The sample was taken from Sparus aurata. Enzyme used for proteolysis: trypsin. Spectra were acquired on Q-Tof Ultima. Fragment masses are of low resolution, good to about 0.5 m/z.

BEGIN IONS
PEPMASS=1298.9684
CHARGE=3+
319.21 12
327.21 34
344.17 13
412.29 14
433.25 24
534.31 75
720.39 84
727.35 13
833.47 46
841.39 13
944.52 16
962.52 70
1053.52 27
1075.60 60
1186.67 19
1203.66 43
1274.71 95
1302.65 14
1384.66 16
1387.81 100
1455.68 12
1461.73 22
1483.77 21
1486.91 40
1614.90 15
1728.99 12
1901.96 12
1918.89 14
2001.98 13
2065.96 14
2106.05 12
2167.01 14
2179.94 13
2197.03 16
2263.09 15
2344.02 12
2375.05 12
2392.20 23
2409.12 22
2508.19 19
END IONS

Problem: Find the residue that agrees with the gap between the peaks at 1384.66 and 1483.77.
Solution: The step is 99.11; valine (V) has residue mass 99.07 and matches it.

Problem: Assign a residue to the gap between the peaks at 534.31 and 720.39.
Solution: The match is tryptophan (W): gap 186.08, residue mass 186.08.

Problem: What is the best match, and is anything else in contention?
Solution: LVNLGC[+57.0215]AMGHPSFVM[+15.9949]SNSFTNQVLAQIELWTNTAK (prob. 0.99)

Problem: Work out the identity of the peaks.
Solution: 319.21 = y_3; 327.21 = b_3; 412.29 = a_4; 433.25 = y_4; 534.31 = y_5; 720.39 = y_6; 833.47 = y_7; 841.39 = b_8-H2O; 944.52 = y_8-H2O; 962.52 = y_8; 1053.52 = b_10; 1075.60 = y_9; 1186.67 = y_10-NH3; 1203.66 = y_10; 1274.71 = y_11; 1384.66 = b_13; 1387.81 = y_12; 1455.68 = a_14; 1483.77 = b_14; 1486.91 = y_13; 1614.90 = y_14; 1728.99 = y_15; 1918.89 = b_18; 2065.96 = b_19; 2167.01 = b_20; 2263.09 = b_21-H2O; 2409.12 = b_22; 2508.19 = b_23

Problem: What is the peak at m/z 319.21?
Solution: The annotation at m/z 319.21 is y_3, which stands for the last 3 residues (TAK), charge 1+.